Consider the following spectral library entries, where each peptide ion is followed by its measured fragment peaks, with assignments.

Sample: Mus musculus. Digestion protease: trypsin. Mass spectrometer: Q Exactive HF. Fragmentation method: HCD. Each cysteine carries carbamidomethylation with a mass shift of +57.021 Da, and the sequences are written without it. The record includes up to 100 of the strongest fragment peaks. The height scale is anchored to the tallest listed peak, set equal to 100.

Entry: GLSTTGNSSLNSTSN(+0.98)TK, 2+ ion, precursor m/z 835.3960
129.102: 98 [y1-H2O]
130.086: 41 [y1-NH3]
136.076: 21
143.118: 58 [a2]
147.112: 79 [y1]
155.118: 11
171.076: 17
171.113: 55 [b2]
175.119: 71
185.167: 11
188.205: 10
198.088: 13
200.139: 10
203.121: 15
215.138: 10
216.098: 13
218.149: 14
230.113: 24
231.116: 47
234.145: 39
240.134: 14 [b3-H2O]
248.160: 63 [y2]
254.112: 18
255.143: 16
258.144: 12 [b3]
263.103: 14
272.123: 16
299.135: 21
304.955: 12
304.988: 15
307.143: 17
315.166: 12 [internal SLN]
316.157: 12
317.146: 14
329.182: 16
341.181: 16 [b4-H2O]
345.177: 39 [y3-H2O]
349.190: 23
360.157: 100
363.186: 42 [y3]
371.909: 11
374.172: 20
410.166: 14
416.176: 45
420.226: 12
427.193: 18
428.174: 69
445.204: 16
473.250: 17
476.272: 20
477.250: 15
487.211: 86
499.254: 15 [b6-H2O]
503.291: 12
509.199: 13
522.293: 42
526.262: 22
527.241: 69
544.274: 14
564.279: 14
576.244: 11
602.286: 16
638.304: 16 [y6]
657.302: 16
715.398: 10
752.349: 46 [y7]
792.381: 10
817.398: 89
819.390: 12
825.886: 13
865.427: 12 [y8]
952.456: 18 [y9]
1039.498: 18 [y10]
1153.528: 15 [y11]
1193.537: 13 [y12-NH3]
1210.554: 50 [y12]
1232.617: 39
1311.601: 17 [y13]
ID confidence: 0.95

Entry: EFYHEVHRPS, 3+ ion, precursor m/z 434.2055
120.081: 74 [immonium F]
129.102: 57
130.086: 19
131.081: 4
136.075: 100 [immonium Y]
143.082: 5
147.113: 31
158.092: 6
161.092: 4
166.061: 10
167.081: 11
169.133: 7
173.129: 4
175.119: 23
181.061: 4
183.113: 4
185.092: 6 [y2-H2O]
186.091: 12
196.144: 6
197.128: 8
200.139: 4
201.123: 9
203.102: 20 [y2]
207.112: 4
216.098: 5
218.149: 7
226.119: 5
226.154: 11
231.112: 47
233.093: 4
239.113: 10
242.186: 4
244.165: 63
246.180: 5
248.634: 16 [y4²⁺]
249.097: 6
249.124: 13 [a2]
250.120: 7
250.164: 9
254.160: 4
258.144: 5
267.109: 19
269.107: 4
273.134: 10
277.141: 11
279.150: 13
284.102: 10
286.139: 7
287.815: 7 [y7³⁺]
294.166: 8
296.124: 11
301.129: 30
314.133: 9
338.181: 21
342.171: 6 [y8³⁺]
343.235: 9
348.165: 7 [internal HEV-H2O]
353.684: 6 [y6-H2O²⁺]
355.198: 13
359.203: 20 [y3]
366.177: 6 [internal HEV]
387.700: 6
409.220: 4
413.210: 7
414.231: 4
422.212: 4 [y7-H2O²⁺]
428.203: 14 [p-H2O³⁺]
430.171: 13 [internal YHE]
431.220: 50 [y7²⁺]
442.231: 4
460.229: 9
482.271: 4
483.252: 4
487.245: 4
496.261: 35 [y4]
499.321: 6
501.255: 5
504.278: 8
505.256: 4
512.750: 14 [y8²⁺]
522.275: 5 [internal EVHR]
524.248: 4
527.319: 5
531.233: 10
539.281: 4
557.292: 46
559.218: 8
569.332: 5
589.318: 5
595.330: 29 [y5]
619.322: 4
625.301: 4
634.323: 4
637.342: 4
668.325: 7
678.349: 9
688.270: 10 [b5-H2O]
706.360: 7 [y6-H2O]
724.370: 46 [y6]
861.430: 5 [y7]
ID confidence: 0.99

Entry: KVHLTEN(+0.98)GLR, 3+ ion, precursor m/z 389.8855
120.081: 13
129.066: 6
129.102: 46
130.066: 4
130.086: 33
136.075: 17
138.066: 7
143.117: 11
147.112: 55
158.092: 23 [y1-NH3]
159.092: 9
160.607: 7
166.061: 13
167.081: 7
171.112: 6
174.605: 4 [b3-NH3²⁺]
175.118: 100 [y1]
182.128: 5
183.112: 9
183.148: 5
185.090: 6
185.164: 53
187.144: 5
197.128: 12
201.122: 4
203.102: 7
209.139: 7
210.124: 7
213.086: 8
213.159: 8
215.138: 26
216.136: 5
219.124: 6
220.107: 8
221.139: 12
223.155: 12
233.095: 5
234.144: 16
237.134: 34
240.133: 6
243.133: 10
247.118: 5
251.149: 20
258.143: 9
258.667: 8
260.197: 6
261.089: 5
265.129: 17
268.128: 4
269.123: 9
271.174: 7 [y2-NH3]
272.665: 9
276.154: 7
286.141: 5 [internal N(+0.98)GL]
287.134: 8
288.202: 14 [y2]
310.184: 6
320.170: 7
321.176: 26
328.198: 5 [y3-NH3]
334.186: 5
345.223: 89 [y3]
347.180: 6
347.222: 12 [b3-H2O]
348.164: 18
348.203: 30 [b3-NH3]
350.218: 10 [internal VHL]
351.163: 4
360.199: 5
365.230: 21 [b3]
371.230: 19
378.212: 11
385.219: 5
433.255: 5
435.200: 12
436.203: 14
437.200: 6
443.224: 4 [y4-NH3]
456.245: 4
460.249: 42 [y4]
491.278: 5
546.233: 5
547.231: 12
548.226: 6
560.239: 6
564.241: 31
565.245: 68
571.282: 18 [y5-H2O]
589.292: 36 [y5]
643.283: 4
646.315: 4
672.326: 7 [y6-H2O]
677.328: 6
678.330: 30
690.341: 28 [y6]
700.302: 7
718.318: 7
785.410: 5 [y7-H2O]
803.428: 10 [y7]
804.412: 9
ID confidence: 0.99